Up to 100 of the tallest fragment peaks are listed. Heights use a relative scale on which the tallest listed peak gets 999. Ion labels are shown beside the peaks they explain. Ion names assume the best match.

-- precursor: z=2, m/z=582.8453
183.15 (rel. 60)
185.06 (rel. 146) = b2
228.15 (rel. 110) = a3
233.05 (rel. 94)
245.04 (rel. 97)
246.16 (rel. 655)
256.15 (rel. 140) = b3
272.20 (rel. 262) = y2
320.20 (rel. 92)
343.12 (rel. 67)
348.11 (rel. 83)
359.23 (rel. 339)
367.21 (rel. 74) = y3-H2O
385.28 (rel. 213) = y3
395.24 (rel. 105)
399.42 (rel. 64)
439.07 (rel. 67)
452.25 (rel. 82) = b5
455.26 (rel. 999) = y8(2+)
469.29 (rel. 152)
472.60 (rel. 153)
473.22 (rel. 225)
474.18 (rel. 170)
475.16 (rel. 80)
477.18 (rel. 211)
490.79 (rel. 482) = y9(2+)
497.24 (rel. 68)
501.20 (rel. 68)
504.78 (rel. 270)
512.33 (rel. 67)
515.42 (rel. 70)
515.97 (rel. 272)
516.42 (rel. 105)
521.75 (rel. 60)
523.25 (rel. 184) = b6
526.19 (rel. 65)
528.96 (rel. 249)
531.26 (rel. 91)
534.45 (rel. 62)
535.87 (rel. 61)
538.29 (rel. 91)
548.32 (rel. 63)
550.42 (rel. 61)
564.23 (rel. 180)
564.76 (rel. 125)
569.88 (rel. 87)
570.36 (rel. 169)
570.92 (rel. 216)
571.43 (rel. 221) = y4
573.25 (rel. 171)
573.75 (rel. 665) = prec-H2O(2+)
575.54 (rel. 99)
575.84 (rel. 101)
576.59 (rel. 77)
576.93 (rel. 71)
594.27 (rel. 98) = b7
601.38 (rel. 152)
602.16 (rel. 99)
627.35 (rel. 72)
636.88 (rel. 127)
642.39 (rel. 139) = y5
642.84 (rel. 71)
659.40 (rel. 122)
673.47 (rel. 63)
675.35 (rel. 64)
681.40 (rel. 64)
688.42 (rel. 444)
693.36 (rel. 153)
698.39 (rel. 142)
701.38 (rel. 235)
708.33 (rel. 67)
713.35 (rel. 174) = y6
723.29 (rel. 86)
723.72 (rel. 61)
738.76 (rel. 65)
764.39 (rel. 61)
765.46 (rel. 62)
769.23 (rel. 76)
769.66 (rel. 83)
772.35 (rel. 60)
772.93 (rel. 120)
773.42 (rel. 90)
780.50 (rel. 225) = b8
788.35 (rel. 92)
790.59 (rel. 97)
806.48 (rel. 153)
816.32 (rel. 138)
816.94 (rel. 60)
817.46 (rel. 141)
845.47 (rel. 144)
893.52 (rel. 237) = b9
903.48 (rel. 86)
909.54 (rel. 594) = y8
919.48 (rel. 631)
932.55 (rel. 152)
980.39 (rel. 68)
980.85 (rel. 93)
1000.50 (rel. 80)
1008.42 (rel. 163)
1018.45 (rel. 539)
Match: LAAPVAAWLPR
Match confidence: 0.99
Alternative assignments: n/a
Molecular formula: C56H89N15O12
Error: -4.7 ppm
Matched intensity: 31%
Cleavages seen: 7 of 10
Protein match: Calponin-homology (CH) domain-containing protein (AB1Y20_004904, A0AB34IZJ4)
Species: Prymnesium parvum
Precursor neutral mass: 1163.676 Da
Order taken from the database: L1-A2, P4-V5, P10-R11

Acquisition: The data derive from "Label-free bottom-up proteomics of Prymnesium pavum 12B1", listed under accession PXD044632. The sample was obtained from Prymnesium parvum. Experimental condition: strain: 12B1; material: lyophilized cell pellet; extract: tryptic peptides (urea/SDS lysate). Proteolysis was carried out with trypsin. Acquisition details: instrument Orbitrap Fusion, fragmentation CID. Low-resolution MS/MS; allow 0.5 m/z on fragment masses.